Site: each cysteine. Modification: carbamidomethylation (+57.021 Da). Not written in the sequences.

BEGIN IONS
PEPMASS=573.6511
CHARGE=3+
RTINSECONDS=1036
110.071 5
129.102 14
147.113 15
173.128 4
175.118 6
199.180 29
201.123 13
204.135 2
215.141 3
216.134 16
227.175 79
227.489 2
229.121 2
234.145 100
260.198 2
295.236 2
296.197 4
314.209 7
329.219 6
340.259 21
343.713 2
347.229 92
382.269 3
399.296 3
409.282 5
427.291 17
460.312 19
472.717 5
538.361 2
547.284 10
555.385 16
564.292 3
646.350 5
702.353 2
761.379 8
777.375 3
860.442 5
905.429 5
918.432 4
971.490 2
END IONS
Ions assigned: y1 +K (147.11), y6 (547.28), y7 +V (646.35), y8 +D (761.38), y9 +V (860.44), y1-H2O (129.10), y10-NH3 (971.49)
Call: KTKPYIQVDVGGGQTK
Match probability: 90%
Close rivals: none
PTMs: none
Theoretical neutral mass: 1717.9363 Da
Precursor mass error: -2.8 ppm
Matched intensity: 11%
Cleavages seen: 5 of 15
Taxon: Bos taurus
Precursor neutral mass: 1717.931 Da
Order taken from the database: K1-Q7, G11-T15

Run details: The sample derives from Bos taurus. The sample: strain: Holstein; material: rumen epithelium. Cleaved with trypsin. Spectra were recorded on Q Exactive HF using HCD fragmentation.